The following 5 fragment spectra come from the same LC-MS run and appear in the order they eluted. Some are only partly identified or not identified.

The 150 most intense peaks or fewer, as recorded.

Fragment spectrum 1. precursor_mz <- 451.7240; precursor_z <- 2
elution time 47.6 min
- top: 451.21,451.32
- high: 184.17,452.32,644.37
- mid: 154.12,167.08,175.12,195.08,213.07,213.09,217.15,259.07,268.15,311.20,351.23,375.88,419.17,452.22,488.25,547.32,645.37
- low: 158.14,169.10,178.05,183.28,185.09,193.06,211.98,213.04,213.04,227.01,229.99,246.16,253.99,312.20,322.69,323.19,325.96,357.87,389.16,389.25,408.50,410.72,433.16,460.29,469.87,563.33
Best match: (pyro)-QM(ox)PSATIR
Confidence: high, 85%
Other candidates: another sequence or form (very low, 15%)
Annotation:
175.12 → y1
195.08 → b2-64
259.07 → b2
322.69 → y6^2+
323.19 → y6^2+ M+1
389.25 → y3
460.29 → y4
547.32 → y5
644.37 → y6

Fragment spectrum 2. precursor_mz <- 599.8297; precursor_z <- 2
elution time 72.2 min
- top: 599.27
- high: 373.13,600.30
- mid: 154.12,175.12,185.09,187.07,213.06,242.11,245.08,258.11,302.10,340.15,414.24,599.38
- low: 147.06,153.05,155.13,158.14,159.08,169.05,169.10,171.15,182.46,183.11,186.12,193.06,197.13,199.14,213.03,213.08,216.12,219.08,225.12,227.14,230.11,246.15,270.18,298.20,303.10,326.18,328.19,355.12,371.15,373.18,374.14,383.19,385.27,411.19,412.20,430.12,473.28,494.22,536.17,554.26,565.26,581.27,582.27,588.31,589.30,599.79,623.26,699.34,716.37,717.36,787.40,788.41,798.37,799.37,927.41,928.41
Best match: not identified

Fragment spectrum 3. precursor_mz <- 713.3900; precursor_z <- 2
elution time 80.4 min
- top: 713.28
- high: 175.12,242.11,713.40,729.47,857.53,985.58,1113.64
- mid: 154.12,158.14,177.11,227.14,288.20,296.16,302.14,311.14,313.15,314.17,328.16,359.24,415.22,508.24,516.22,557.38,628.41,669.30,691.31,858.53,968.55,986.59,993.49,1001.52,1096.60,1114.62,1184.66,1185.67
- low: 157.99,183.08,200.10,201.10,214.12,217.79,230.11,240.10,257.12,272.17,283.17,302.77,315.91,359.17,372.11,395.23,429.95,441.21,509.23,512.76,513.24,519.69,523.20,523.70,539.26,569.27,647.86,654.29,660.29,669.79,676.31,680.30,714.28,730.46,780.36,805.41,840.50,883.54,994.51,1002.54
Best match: unassigned

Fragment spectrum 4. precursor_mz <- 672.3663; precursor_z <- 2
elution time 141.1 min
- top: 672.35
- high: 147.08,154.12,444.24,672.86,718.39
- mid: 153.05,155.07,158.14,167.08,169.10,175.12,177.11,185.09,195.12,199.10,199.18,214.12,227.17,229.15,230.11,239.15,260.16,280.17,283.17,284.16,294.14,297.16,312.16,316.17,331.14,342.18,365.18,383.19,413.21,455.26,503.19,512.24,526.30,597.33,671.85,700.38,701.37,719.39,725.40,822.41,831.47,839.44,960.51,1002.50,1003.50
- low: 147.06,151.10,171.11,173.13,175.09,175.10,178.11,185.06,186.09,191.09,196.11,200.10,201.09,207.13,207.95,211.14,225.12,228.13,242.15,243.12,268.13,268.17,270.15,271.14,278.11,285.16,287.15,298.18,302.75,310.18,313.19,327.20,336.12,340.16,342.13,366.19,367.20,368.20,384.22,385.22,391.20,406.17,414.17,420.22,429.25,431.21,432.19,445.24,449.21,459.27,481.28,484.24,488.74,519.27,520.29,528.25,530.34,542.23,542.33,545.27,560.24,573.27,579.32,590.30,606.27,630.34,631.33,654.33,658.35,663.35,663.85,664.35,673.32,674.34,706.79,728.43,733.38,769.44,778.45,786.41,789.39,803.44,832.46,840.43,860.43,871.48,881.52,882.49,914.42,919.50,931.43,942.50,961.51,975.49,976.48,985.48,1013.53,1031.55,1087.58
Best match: AAAAGALAQNYIIP
Confidence: very high, 98%
Annotation:
196.11 → b3-18
211.14 → y2-18
214.12 → b3
229.15 → y2
285.16 → b4
342.18 → b5
413.21 → b6
526.30 → b7
579.32 → b8-18
597.33 → b8
725.40 → b9
822.41 → b10-17
839.44 → b10
985.48 → b11-17
1002.50 → b11
1003.50 → b11 M+1

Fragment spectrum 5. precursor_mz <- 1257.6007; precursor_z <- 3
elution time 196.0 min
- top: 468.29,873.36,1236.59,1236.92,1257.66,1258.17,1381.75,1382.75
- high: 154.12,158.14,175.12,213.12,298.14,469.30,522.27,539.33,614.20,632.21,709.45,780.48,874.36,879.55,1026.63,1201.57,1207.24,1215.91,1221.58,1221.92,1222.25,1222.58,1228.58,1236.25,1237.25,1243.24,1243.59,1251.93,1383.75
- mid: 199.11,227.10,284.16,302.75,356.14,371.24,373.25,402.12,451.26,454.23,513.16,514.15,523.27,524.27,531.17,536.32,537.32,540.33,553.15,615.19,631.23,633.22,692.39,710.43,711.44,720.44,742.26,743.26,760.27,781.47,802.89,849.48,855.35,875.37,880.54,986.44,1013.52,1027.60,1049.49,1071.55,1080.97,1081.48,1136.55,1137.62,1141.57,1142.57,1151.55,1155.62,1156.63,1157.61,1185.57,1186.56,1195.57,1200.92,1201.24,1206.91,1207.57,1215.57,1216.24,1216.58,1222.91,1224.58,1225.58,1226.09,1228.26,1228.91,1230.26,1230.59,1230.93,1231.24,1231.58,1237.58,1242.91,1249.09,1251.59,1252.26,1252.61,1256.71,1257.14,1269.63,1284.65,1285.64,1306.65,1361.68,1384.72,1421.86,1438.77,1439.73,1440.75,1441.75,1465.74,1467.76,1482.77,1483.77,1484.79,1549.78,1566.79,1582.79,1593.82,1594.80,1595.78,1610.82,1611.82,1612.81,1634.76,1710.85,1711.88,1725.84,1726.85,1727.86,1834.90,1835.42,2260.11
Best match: no reliable match

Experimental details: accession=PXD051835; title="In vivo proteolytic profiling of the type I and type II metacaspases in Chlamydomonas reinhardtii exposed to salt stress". Sample species: Chlamydomonas reinhardtii. Sample details: material: cells; extract: N-terminal peptides enriched by strong cation exchange; mix: wild type (light label) and metacaspase mutant (heavy label). The peptides result from digestion with trypsin. Fragment spectra were generated by HCD and measured on Q Exactive HF.